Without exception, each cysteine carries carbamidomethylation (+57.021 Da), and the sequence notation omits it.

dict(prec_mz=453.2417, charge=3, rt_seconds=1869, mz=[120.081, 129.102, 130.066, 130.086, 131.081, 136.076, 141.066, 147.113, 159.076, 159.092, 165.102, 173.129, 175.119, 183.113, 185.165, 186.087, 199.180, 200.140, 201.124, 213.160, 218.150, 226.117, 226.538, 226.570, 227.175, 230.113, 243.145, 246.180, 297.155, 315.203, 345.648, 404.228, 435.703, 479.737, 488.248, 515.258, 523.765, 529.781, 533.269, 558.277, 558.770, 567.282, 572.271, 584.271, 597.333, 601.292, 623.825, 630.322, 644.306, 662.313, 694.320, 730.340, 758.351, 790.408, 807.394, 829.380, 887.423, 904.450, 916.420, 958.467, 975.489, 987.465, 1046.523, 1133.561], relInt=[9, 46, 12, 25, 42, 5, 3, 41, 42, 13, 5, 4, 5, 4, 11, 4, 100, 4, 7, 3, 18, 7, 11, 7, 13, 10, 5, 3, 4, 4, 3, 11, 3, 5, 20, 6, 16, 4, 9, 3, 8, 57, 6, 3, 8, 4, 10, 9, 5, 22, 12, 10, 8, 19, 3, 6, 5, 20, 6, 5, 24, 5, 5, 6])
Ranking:
* ADIHFEDGKVVK | 90%
PTMs: none
Monoisotopic mass: 1356.7038 Da
Precursor error: -0.4 ppm
Intensity explained: 22%
Cleavages seen: 5 of 11
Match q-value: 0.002
From protein: Bifunctional UDP-sugar hydrolase/5'-nucleotidase (CBS1_01430, A0ABX5QQ00)
Residues: 259-270
Precursor neutral mass: 1356.703 Da
Fragment matches: F immonium = 120.081, y1-H2O+ = 129.102, y1-NH3+ = 130.086, y1+ = 147.113, a2+ = 159.076, y3++ = 173.129, y2+ = 246.180, y9++ = 529.781, b5+ = 584.271
Likely interfering peptide: LISAANKEEWAK/3 at m/z 453.91, with y2+ = 218.150, b2+ = 227.175, y3+ = 404.228, y4+ = 533.269, y5+ = 662.313, y6+ = 790.408, y7+ = 904.450, y8+ = 975.489, y9+ = 1046.523, y10+ = 1133.561

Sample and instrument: Sample species: Fervidobacterium changbaicum. Sample details: strain: CBS-1; genome: CP026721. The protein sample was treated with trypsin for digestion. Analysis was carried out on Orbitrap Exploris 480.